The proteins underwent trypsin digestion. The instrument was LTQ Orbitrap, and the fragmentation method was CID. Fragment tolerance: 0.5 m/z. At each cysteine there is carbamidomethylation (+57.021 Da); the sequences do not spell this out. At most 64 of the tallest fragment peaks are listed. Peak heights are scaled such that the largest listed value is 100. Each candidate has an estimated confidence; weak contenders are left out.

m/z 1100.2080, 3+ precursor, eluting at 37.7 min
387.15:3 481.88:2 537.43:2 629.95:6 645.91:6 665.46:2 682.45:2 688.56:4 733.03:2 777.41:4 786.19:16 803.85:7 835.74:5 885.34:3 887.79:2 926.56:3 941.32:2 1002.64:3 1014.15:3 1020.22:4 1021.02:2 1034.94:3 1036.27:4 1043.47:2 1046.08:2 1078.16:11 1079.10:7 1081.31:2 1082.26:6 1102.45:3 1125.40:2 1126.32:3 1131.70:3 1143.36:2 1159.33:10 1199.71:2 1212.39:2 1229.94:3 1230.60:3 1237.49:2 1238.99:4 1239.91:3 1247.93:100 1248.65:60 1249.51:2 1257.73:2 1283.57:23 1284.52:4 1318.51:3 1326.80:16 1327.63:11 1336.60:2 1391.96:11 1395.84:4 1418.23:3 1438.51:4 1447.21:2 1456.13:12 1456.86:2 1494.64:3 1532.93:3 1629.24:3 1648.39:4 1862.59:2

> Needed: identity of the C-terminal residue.
Lysine (K)

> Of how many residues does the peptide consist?
A total of 30 residues.

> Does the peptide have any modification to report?
No, none.

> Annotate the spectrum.
y10 = 1159.33 | y15^2+ = 835.74 | y16^2+ +V = 885.34 | y19^2+ +GNQ = 1034.94 | y20^2+ +S = 1078.16 | y23^2+ +PEI = 1247.93 | y24^2+ +A = 1283.57 | y25^2+ +S = 1326.80 | y26^2+ +E = 1391.96 | y27^2+ +E = 1456.13 | b5 = 645.91 | b6 +S = 733.03 | b10 = 1143.36 | b28^2+ = 1532.93 | b7-H2O = 786.19

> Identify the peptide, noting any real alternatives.
CVQEESAPEISGNQVDLLAVPLDKQDNDSK
Match probability: 99%